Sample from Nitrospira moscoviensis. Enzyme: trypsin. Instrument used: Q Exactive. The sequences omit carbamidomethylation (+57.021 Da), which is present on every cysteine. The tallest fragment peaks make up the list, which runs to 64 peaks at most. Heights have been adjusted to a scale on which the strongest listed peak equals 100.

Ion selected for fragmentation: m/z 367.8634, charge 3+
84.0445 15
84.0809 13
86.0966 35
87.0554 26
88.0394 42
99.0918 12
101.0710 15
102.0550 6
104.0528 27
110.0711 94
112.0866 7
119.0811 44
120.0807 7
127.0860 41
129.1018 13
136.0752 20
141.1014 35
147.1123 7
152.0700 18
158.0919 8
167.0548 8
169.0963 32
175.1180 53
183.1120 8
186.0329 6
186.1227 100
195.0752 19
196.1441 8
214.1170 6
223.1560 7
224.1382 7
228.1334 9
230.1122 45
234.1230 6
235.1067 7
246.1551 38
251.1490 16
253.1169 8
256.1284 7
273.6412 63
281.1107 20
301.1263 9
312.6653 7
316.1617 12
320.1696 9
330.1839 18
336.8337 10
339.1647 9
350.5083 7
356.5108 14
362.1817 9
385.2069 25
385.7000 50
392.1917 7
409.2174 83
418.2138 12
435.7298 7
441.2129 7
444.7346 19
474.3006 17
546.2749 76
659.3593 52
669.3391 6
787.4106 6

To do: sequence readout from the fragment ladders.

The neutral mass calculated from the precursor m/z 367.8634 and charge 3+ is 1100.568 Da.

With water plus a proton (19.018) as the starting point, the y ladder from the C-terminus reads:
y1 175.1180: +156.1002 = R
y2 246.1551: +71.0371 = A
y3 409.2174: +163.0623 = Y
y4 546.2749: +137.0575 = H
y5 659.3593: +113.0844 = L/I
y6 787.4106: +128.0513 = Q
How far from the last y ion to MH+? 314.17 = a gap, perhaps K + W

Reading, N- to C-terminus: [gap 314.17]QLHYAR (unresolved stretches are given as masses). Leu and Ile weigh the same, so both are written L.

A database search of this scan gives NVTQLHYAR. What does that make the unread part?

314.17 = NVT (calculated 314.159)
Calculated mass 1100.573 Da; observed 1100.568 Da.

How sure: very strong
Assigned peaks:
186.1227  a2
110.0711  imm(H)
409.2174  y3
546.2749  y4
273.6412  y4++
175.1180  y1
659.3593  y5
385.7000  y6-NH3++
230.1122  int. TQ
246.1551  y2
86.0966  imm(L/I)
87.0554  a1
136.0752  imm(Y)
444.7346  y7++
330.1839  y5++
251.1490  int. LH
84.0445  imm(Q-NH3)
101.0710  imm(Q)
301.1263  int. HY
158.0919  y1-NH3
235.1067  int. YA
223.1560  int. LH-CO
112.0866  imm(R-NH3)
435.7298  y7-H2O++
392.1917  y3-NH3
787.4106  y6
214.1170  b2